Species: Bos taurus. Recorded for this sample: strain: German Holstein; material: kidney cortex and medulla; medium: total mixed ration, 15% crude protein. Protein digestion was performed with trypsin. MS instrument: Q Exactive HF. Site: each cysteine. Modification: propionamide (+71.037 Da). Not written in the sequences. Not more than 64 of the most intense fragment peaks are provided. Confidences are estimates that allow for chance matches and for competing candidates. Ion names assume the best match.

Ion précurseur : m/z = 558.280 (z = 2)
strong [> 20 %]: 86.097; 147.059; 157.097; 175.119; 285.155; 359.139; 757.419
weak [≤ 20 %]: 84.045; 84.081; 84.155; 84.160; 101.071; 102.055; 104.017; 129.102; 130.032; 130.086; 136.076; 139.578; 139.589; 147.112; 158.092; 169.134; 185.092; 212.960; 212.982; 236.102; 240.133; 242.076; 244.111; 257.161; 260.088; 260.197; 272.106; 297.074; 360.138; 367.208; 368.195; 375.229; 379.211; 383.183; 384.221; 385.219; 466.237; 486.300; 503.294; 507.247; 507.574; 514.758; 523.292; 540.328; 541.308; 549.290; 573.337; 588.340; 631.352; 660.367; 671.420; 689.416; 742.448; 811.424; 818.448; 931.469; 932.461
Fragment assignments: y1 = 175.119, y4 = 486.300, y5 = 573.337, y6 = 660.367, y7 = 757.419, y7++ = 379.211, y8 = 931.469, y8++ = 466.237, y9++ = 514.758, b2 = 185.092, b3 = 359.139, y1-NH3 = 158.092, a2 = 157.097, internal-PC-CO = 244.111, internal-PC = 272.106, immonium L/I = 86.097
Proposed sequence: SPCPSSPITR
Confidence: confident, 99%
Close rivals: none found
Mods: only the fixed ones
Molecular formula: C46H78N14O16S
Monoisotopic mass: 1114.5441 Da
Matched intensity: 46%
Protein: Hydroxyacid-oxoacid transhydrogenase, mitochondrial (ADHFE1, A6QP15)
Protein positions: 259-268
Organism: Bos taurus
Observed mass: 1114.545 Da
Residues the ladder does not order: P7-T9